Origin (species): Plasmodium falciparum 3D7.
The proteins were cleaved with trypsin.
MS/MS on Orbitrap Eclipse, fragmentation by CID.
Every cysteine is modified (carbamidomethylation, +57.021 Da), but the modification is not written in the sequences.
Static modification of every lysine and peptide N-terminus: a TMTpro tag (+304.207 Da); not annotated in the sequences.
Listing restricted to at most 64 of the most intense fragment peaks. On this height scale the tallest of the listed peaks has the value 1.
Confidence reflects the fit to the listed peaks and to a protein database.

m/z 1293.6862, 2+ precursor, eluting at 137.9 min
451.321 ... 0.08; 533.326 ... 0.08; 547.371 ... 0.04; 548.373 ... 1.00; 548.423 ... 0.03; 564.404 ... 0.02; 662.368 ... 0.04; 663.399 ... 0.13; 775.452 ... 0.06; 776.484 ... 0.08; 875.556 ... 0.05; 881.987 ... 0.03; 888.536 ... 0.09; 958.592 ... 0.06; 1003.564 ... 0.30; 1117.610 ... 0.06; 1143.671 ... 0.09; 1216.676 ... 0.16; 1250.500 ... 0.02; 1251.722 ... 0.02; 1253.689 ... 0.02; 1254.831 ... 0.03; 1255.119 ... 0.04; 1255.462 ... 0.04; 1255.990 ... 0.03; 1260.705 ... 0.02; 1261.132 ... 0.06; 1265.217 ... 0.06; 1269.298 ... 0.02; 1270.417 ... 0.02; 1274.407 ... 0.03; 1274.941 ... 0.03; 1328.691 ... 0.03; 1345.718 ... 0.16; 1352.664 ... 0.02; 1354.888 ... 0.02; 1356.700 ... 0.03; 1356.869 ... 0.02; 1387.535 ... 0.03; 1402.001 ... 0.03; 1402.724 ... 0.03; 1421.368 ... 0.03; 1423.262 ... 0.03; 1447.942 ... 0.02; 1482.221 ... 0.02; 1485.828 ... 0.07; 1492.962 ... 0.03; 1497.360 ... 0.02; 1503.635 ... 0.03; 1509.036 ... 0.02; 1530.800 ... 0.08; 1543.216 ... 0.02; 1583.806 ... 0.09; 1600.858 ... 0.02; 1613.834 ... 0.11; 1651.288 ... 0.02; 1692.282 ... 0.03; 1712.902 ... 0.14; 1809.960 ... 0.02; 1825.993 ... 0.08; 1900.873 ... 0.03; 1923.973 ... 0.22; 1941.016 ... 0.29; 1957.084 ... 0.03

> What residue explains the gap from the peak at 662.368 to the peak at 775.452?
They sit 113.084 apart, and that matches leucine or isoleucine (L/I) (residue mass 113.084).

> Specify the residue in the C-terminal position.
Lysine, written K.

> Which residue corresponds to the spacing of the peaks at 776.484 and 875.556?
They sit 99.072 apart, and that matches valine (V) (residue mass 99.068).

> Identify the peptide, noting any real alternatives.
- LDELIDNVEGQT[Phospho]VIDPK	firm, 99%

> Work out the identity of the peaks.
mz,ion
548.37,y2
1003.56,b6
1941.02,b15-H3PO4
1923.97,b14
1345.72,b9
1216.68,b8
1712.90,b13-H3PO4
663.40,y3
1613.83,b12-H3PO4
1143.67,y8-H3PO4
888.54,b5
1583.81,y11
451.32,y1
1530.80,b11
1825.99,b14-H3PO4
776.48,y4
533.33,b2
1485.83,y11-H3PO4
958.59,y6-H3PO4
775.45,b4
1117.61,b7
875.56,y5
662.37,b3
1328.69,b9-NH3
1600.86,y12-H3PO4

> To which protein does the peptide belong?
Pre-mRNA-processing factor 6, putative (PF3D7_1110200, Q8IIR0), residues 370 to 386.

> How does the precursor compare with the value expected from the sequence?
The m/z should be 1293.6816 in theory, so the error is +3.6 ppm.

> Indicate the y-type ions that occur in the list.
y1, y2, y3, y4, y5 and y11.

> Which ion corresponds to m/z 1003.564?
The signal at m/z 1003.564 corresponds to b6, namely the first 6 residues (LDELID), charge 1+.